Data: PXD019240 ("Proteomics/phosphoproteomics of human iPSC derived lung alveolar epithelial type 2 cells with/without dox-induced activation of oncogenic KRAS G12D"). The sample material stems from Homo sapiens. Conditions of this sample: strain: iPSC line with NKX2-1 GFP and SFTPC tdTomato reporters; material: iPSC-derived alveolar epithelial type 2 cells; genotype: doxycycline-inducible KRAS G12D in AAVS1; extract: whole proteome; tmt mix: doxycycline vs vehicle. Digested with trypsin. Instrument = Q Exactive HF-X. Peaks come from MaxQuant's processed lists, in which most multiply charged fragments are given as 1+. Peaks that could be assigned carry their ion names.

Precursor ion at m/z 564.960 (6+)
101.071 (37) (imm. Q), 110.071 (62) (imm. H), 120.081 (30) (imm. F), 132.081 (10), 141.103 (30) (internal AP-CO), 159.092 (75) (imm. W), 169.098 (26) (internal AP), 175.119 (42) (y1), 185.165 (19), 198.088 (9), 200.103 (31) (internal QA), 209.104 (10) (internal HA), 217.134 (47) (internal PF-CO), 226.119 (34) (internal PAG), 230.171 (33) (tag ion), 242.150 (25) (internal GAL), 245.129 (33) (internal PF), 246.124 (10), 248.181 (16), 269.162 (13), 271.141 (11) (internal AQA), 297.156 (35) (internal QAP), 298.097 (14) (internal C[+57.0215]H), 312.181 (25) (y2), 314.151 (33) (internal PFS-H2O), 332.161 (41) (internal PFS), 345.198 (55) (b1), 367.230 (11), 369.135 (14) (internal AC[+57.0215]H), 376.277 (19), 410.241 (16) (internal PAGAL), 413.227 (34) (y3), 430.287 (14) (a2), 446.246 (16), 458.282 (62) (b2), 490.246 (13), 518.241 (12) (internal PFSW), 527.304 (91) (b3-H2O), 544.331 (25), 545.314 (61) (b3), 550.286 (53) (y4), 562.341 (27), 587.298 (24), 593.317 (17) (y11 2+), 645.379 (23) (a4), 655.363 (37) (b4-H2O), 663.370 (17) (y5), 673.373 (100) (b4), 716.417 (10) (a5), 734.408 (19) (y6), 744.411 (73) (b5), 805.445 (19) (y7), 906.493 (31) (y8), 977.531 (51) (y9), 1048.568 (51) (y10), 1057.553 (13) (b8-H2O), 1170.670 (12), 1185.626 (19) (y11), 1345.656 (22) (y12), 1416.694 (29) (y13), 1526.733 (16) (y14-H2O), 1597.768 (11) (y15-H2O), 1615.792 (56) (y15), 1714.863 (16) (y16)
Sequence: [+229.1629]-DLSQAPFSWPAGALVAQAC[+57.0215]HAATAALHTHR, 0.99
Modifications: a TMT 6/10/11-plex tag on the N-terminus and carbamidomethylation on C19
Molecular formula: C147[13C]4H231N44[15N]O42S
Theoretical neutral mass: 3383.7149 Da
Bonds covered: 20 of 29
Neutral mass: 3383.716 Da